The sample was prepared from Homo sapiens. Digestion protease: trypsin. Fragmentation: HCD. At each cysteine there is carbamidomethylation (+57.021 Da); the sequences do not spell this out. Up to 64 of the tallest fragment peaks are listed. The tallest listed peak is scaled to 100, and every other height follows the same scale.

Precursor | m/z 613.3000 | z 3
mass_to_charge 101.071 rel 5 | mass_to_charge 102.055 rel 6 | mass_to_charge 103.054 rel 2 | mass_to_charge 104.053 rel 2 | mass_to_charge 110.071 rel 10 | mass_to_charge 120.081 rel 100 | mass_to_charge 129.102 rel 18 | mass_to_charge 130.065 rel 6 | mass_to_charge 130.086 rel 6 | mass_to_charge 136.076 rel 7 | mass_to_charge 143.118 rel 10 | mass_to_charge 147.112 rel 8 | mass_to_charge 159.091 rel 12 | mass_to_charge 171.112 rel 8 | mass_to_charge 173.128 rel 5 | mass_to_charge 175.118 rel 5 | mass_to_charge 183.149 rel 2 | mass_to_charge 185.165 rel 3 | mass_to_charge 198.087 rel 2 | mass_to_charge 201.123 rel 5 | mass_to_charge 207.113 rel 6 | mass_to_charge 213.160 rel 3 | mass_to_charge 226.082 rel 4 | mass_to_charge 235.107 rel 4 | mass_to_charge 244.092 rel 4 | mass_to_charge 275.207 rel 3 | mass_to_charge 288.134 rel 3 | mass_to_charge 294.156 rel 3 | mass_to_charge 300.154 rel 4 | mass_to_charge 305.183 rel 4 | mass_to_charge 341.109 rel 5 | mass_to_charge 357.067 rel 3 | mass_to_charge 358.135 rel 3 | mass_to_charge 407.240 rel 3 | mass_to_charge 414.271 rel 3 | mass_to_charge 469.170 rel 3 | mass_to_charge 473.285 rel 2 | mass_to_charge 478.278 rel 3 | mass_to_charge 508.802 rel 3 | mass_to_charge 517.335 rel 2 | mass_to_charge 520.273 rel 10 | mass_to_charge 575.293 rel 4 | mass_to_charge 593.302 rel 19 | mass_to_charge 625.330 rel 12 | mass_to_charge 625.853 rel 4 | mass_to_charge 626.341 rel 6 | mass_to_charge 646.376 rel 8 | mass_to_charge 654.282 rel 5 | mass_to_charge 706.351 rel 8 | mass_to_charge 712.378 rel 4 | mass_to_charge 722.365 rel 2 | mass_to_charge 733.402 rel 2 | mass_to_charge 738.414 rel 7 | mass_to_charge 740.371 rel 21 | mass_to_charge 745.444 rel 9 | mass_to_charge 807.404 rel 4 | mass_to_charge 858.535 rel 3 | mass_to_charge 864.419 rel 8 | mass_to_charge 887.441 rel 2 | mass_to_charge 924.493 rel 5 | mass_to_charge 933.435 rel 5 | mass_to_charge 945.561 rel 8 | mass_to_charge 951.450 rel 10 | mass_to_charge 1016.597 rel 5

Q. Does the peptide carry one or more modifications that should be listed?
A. No.

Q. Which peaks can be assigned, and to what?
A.
147.112  y1
305.183  y3
520.273  y5
706.351  y6
807.404  y7
864.419  y8
951.450  y9
294.156  b3
407.240  b4
478.278  b5
593.302  b6
740.371  b7
887.441  b8
129.102  y1-H2O
130.086  y1-NH3
933.435  y9-H2O
575.293  b6-H2O
722.365  b7-H2O
712.378  a7
185.165  int(VL-CO)
207.113  int(FS-CO)
213.160  int(VL)
235.107  int(FS)
288.134  int(TW)
300.154  int(LAD)
101.071  Q immonium
110.071  H immonium
120.081  F immonium
159.091  W immonium

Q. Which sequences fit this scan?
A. HGVLADFFSGTWSQGTK
Confidence: very strong
Runners-up: none

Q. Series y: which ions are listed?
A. y1, y3, y5, y6, y7, y8 and y9.